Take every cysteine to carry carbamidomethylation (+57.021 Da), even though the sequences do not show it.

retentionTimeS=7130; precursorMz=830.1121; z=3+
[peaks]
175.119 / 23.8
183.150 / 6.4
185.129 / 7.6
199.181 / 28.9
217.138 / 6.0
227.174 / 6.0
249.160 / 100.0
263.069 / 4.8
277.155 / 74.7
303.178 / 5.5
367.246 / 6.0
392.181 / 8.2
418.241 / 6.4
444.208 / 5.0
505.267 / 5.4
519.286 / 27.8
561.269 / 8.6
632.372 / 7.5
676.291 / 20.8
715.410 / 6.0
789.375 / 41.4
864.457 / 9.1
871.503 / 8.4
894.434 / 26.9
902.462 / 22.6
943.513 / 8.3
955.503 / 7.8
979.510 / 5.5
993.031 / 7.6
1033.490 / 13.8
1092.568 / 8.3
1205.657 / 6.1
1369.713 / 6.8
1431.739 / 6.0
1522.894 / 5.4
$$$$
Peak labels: 249.160 is a2, 277.155 is b2, 199.181 is internal LL-CO, 519.286 is y5, 894.434 is y8, 175.119 is y1, 871.503 is b7, 392.181 is internal YLD, 632.372 is y6, 418.241 is y4, 715.410 is y7-CH4SO, 227.174 is internal LL, 367.246 is internal PLR, 505.267 is b4, 263.069 is internal DM[+15.9949]
Best hit: IYLDPLRPGVEDLLDM[+15.9949]ITSGVR
Confidence: 90%
Close rivals: none close
Modified residues: oxidation on M16
Chemical formula: C110H182N28O35S
Monoisotopic mass: 2487.3043 Da
Explained intensity: 62%
Bonds covered: 8 of 21

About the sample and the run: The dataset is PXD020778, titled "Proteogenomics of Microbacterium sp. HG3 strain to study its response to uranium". Sampled organism(s): Microbacterium sp. Recorded for this sample: strain: HG3. The digestion used trypsin. The measurements were made on Q Exactive HF.